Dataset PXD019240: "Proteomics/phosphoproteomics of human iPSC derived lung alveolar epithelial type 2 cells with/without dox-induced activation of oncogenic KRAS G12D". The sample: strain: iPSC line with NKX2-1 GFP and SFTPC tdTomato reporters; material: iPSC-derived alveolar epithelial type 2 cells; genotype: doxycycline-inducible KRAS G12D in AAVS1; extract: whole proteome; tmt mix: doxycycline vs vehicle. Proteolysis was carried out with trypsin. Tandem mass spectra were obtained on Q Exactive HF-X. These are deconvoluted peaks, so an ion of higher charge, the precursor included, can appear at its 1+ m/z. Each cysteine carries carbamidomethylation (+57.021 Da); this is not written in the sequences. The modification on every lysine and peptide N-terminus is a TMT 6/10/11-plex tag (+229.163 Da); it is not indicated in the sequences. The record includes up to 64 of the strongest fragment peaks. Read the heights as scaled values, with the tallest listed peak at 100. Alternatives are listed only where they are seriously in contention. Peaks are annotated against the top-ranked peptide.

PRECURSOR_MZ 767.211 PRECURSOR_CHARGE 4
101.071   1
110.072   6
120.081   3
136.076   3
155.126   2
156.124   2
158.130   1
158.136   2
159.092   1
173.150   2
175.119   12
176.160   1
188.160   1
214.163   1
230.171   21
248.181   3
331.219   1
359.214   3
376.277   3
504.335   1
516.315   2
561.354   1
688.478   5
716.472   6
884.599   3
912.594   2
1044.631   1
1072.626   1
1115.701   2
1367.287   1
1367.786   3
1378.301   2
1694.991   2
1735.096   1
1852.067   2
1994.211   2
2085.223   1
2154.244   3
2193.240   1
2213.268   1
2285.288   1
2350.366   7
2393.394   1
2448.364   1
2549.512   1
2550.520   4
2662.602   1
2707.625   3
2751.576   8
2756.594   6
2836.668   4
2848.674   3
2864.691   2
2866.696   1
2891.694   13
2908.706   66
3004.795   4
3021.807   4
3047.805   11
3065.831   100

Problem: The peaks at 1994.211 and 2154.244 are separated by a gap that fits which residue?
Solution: The spacing comes out at 160.033. That corresponds to cysteine (C) with carbamidomethylation, residue mass 160.031.

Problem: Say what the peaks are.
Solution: 175.119 [y1 +R], 516.315 [y4 +IVE], 1115.701 [y7 +LKE], 1735.096 [y10 +YKV], 1994.211 [y13 +GTT], 2154.244 [y14 +C], 2350.366 [y16 +PV], 2707.625 [y17 +K], 359.214 [b1 +E], 716.472 [b2 +K], 912.594 [b4 +PV], 1072.626 [b5 +C], 1852.067 [b10], 2550.520 [b14], 2891.694 [b17 +IVE], 331.219 [a1], 688.478 [a2], 884.599 [a4], 1044.631 [a5], 3065.831 [p], 136.076 [Y immonium], 230.171 [tag ion]

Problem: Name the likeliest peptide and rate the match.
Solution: EKPVCGTTYKVLKEIVER (very strong)

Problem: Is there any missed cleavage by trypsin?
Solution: No cut occurred after K10 and K13, so the count is 2.